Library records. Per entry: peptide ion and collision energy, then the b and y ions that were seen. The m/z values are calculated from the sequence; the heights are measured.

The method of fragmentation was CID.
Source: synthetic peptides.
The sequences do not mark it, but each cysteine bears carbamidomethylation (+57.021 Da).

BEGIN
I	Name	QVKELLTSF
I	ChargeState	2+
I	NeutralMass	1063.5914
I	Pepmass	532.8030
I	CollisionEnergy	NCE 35
m/z (Th)|Relative|assignment
166.086|39|y1
228.134|6|b2
243.140|1|b4(2+)
253.118|64|y2
354.166|46|y3
356.224|2|b6(2+)
356.229|2|b3
406.747|13|b7(2+)
419.239|8|y7(2+)
450.263|100|b8(2+)
467.250|19|y4
468.774|6|y8(2+)
485.272|4|b4
580.334|4|y5
598.356|15|b5
709.377|2|y6
711.440|27|b6
812.488|42|b7
837.472|20|y7
899.520|38|b8
936.540|1|y8
END

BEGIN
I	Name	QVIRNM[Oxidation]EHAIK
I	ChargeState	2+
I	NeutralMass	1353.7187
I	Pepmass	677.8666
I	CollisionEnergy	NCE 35
m/z (Th)|Relative|assignment
228.134|1|b2
260.197|10|y2
299.171|1|y5(2+)
331.234|8|y3
379.703|2|b6(2+)
429.711|1|y7(2+)
468.293|21|y4
497.319|4|b4
507.761|9|y8(2+)
512.753|30|b8(2+)
548.272|100|b9(2+)
597.336|12|y5
604.814|46|b10(2+)
613.837|54|y10(2+)
744.371|4|y6
758.398|6|b6
858.414|4|y7
887.440|32|b7
1014.515|5|y8
1024.499|5|b8
1095.536|13|b9
1127.599|2|y9
1208.620|6|b10
1226.667|3|y10
END

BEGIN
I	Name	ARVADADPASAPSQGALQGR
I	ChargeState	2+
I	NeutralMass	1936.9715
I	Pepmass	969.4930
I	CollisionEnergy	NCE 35
m/z (Th)|Relative|assignment
327.214|1|b3
360.199|1|y3
398.251|1|b4
473.283|1|y4
513.254|18|b11(2+)
513.278|18|b5
536.281|1|y11(2+)
544.320|1|y5
584.315|2|b6
601.342|2|y6
605.297|1|b13(2+)
620.326|1|y13(2+)
669.326|1|b14(2+)
677.839|1|y14(2+)
697.837|1|b15(2+)
699.342|78|b7
713.358|1|y15(2+)
729.400|1|y7
733.355|1|b16(2+)
770.871|1|y16(2+)
789.897|1|b17(2+)
796.395|1|b8
806.390|1|y17(2+)
816.432|1|y8
853.926|1|b18(2+)
855.924|1|y18(2+)
867.432|1|b9
882.437|1|b19(2+)
913.485|4|y9
933.974|1|y19(2+)
954.464|1|b10
984.522|2|y10
1025.501|2|b11
1071.554|1|y11
1122.554|1|b12
1142.591|1|y12
1209.586|1|b13
1239.644|100|y13
1337.644|1|b14
1354.671|1|y14
1394.666|1|b15
1425.708|12|y15
1465.703|1|b16
1540.735|1|y16
1578.787|1|b17
1611.772|1|y17
1706.846|1|b18
1710.841|1|y18
1763.867|1|b19
END

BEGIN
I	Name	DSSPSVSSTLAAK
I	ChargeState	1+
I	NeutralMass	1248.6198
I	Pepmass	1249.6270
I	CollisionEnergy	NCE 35
m/z (Th)|Relative|assignment
387.151|1|b4
402.271|4|y4
474.183|1|b5
503.319|6|y5
573.251|3|b6
590.351|10|y6
660.284|4|b7
677.383|28|y7
747.316|2|b8
776.451|9|y8
848.363|4|b9
863.483|4|y9
960.536|45|y10
961.447|8|b10
1032.484|11|b11
1047.568|16|y11
1103.521|10|b12
1134.600|100|y12
END

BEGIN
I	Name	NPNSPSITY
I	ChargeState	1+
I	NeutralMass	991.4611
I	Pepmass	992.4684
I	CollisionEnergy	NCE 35
m/z (Th)|Relative|assignment
283.129|1|y2
326.146|2|b3
396.213|10|y3
413.178|20|b4
483.245|3|y4
510.231|2|b5
580.298|100|y5
597.263|8|b6
667.330|70|y6
710.347|73|b7
781.373|19|y7
811.394|57|b8
878.425|79|y8
END

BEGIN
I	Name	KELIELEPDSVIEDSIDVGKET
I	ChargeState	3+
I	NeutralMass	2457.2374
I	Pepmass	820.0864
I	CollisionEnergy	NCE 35
m/z (Th)|Relative|assignment
249.108|2|y2
258.145|1|b2
267.150|1|y5(2+)
307.181|1|b5(2+)
371.229|2|b3
377.203|4|y3
381.206|2|y7(2+)
428.245|1|b7(2+)
434.225|12|y4
482.235|2|y9(2+)
484.313|6|b4
533.293|7|y5
534.285|4|b9(2+)
577.801|2|b10(2+)
603.298|5|y11(2+)
613.356|9|b5
627.335|8|b11(2+)
648.320|29|y6
696.349|4|y13(2+)
726.440|16|b6
748.398|18|b13(2+)
753.862|8|y14(2+)
761.404|17|y7
802.388|47|y15(2+)
848.436|5|y8
849.428|11|b15(2+)
855.482|25|b7
866.910|4|y16(2+)
905.970|26|b16(2+)
952.535|4|b8
963.463|36|y9
963.483|36|b17(2+)
987.973|5|y18(2+)
1013.017|61|b18(2+)
1041.528|24|b19(2+)
1044.515|2|y19(2+)
1067.562|5|b9
1092.505|14|y10
1105.576|100|b20(2+)
1154.594|2|b10
1165.578|6|y21(2+)
1170.097|100|b21(2+)
1205.590|2|y11
1253.662|8|b11
1304.658|1|y12
1366.746|3|b12
1391.690|1|y13
1495.789|1|b13
1506.717|1|y14
1610.816|1|b14
1697.848|1|b15
1810.932|1|b16
1925.959|1|b17
END

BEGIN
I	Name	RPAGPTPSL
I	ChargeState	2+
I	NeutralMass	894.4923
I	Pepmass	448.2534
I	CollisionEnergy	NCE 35
m/z (Th)|Relative|assignment
132.102|1|y1
219.134|2|y2
240.140|1|b5(2+)
254.161|7|b2
290.664|1|b6(2+)
316.187|86|y3
325.198|5|b3
339.190|8|b7(2+)
382.706|25|b8(2+)
417.234|3|y4
479.272|1|b5
514.287|1|y5
571.309|4|y6
580.320|100|b6
642.346|5|y7
677.373|1|b7
739.398|1|y8
764.405|12|b8
END

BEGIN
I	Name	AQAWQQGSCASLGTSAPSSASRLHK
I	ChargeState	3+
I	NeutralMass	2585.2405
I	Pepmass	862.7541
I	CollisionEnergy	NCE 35
m/z (Th)|Relative|assignment
271.140|4|b3
277.182|1|y4(2+)
284.172|1|y2
397.256|1|y3
443.249|1|y8(2+)
457.219|10|b4
491.775|9|y9(2+)
527.294|3|y10(2+)
553.357|2|y4
570.810|6|y11(2+)
585.278|7|b5
621.333|2|y12(2+)
640.389|3|y5
649.844|13|y13(2+)
706.386|5|y14(2+)
711.426|7|y6
713.337|8|b6
749.902|10|y15(2+)
770.358|6|b7
785.421|8|y16(2+)
798.458|18|y7
857.390|1|b8
865.436|1|y17(2+)
885.490|1|y8
908.952|19|y18(2+)
937.463|86|y19(2+)
982.543|10|y9
1001.492|77|y20(2+)
1017.421|3|b9
1053.580|3|y10
1065.521|77|y21(2+)
1088.458|4|b10
1095.503|2|b22(2+)
1140.612|3|y11
1152.045|2|b23(2+)
1158.561|62|y22(2+)
1175.490|2|b11
1194.080|100|y23(2+)
1220.575|8|b24(2+)
1241.660|1|y12
1288.574|2|b12
1298.681|1|y13
1345.595|1|b13
1411.765|1|y14
1446.643|1|b14
1498.797|1|y15
1533.675|1|b15
1569.834|1|y16
1604.712|1|b16
1875.829|1|b19
1946.866|1|b20
END

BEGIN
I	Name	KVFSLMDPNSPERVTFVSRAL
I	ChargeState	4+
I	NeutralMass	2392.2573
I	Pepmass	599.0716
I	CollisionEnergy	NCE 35
m/z (Th)|Relative|assignment
180.124|1|y3(2+)
203.139|1|y2
223.640|1|y4(2+)
228.171|1|b2
273.174|3|y5(2+)
288.181|1|b5(2+)
346.708|4|y6(2+)
350.214|1|y9(3+)
353.701|1|b6(2+)
359.240|2|y3
375.239|4|b3
393.228|1|y10(3+)
397.232|3|y7(2+)
411.215|3|b7(2+)
425.579|25|y11(3+)
446.272|16|y4
454.589|10|y12(3+)
459.741|3|b8(2+)
462.271|2|b4
501.254|3|b13(3+)
516.763|10|b9(2+)
524.955|100|y14(3+)
534.277|4|b14(3+)
545.341|14|y5
560.279|23|b10(2+)
563.297|20|y15(3+)
567.959|20|b15(3+)
575.355|12|b5
589.338|1|y10(2+)
606.977|3|y16(3+)
608.805|1|b11(2+)
637.864|47|y11(2+)
644.672|3|y17(3+)
673.326|5|b12(2+)
673.682|5|y18(3+)
679.015|3|b18(3+)
681.380|27|y12(2+)
692.409|15|y6
706.396|11|b6
722.705|1|y19(3+)
731.049|3|b19(3+)
738.402|7|y13(2+)
751.377|1|b13(2+)
755.728|5|y20(3+)
786.928|20|y14(2+)
793.457|3|y7
800.911|7|b14(2+)
821.423|50|b7
844.442|8|y15(2+)
851.435|10|b15(2+)
892.525|1|y8
909.962|1|y16(2+)
918.475|1|b8
924.969|13|b16(2+)
966.504|1|y17(2+)
974.503|1|b17(2+)
1032.518|3|b9
1048.626|1|y9
1083.554|1|y19(2+)
1119.550|2|b10
1274.722|1|y11
END